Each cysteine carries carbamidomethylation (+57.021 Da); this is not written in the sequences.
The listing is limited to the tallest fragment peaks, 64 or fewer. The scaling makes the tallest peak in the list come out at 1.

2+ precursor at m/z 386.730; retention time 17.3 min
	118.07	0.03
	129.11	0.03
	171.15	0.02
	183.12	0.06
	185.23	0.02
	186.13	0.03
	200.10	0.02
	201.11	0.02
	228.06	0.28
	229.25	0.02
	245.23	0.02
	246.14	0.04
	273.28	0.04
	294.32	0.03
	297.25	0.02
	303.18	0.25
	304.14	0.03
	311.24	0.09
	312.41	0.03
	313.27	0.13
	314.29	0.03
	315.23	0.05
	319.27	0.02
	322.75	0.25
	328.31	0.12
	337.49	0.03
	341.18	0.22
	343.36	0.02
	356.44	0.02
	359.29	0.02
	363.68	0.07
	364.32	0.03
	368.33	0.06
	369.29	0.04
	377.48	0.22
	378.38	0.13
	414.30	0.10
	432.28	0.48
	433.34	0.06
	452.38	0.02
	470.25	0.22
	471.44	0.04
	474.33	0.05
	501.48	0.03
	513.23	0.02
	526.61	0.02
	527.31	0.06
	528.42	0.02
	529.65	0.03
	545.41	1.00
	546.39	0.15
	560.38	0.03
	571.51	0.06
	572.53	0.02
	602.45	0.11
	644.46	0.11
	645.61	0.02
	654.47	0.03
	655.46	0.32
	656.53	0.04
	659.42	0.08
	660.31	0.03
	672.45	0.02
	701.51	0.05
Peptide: AGVIEGKV [0.99]
Modifications: none
Calculated monoisotopic mass: 771.4491 Da
Explained intensity: 68%
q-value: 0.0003
Protein match: Large ribosomal subunit protein uL10 (rplJ, P42923)
Measured neutral mass: 771.445 Da
Order not fixed by the main ion series: none
Marked peaks: y1 118.07; b2 129.11; a3 200.10; b3 228.06; y2 246.14; y3 303.18; a4 313.27; y6(2+) 322.75; b7(2+) 328.31; b4 341.18; y4-H2O 414.30; y4 432.28; y4 13C 433.34; b5 470.25; b5 13C 471.44; y5 545.41; y5 13C 546.39; y6 644.46; y6 13C 645.61; b7 655.46; b7 13C 656.53; y7 701.51

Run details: This one is from Bacillus subtilis subsp. subtilis str. 168. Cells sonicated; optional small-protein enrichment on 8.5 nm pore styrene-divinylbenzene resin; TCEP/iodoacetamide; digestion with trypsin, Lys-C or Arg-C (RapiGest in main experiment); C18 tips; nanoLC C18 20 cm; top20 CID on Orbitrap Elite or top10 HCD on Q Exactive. Experimental condition: strain: 168 trp+; material: cells (intracellular proteins); extract: Arg-C digest; method: LTQ Orbitrap Elite, CID. The peptides come from proteins digested with trypsin. The technique used to fragment the peptides was CID. Expect fragment mass errors of up to 0.5 m/z.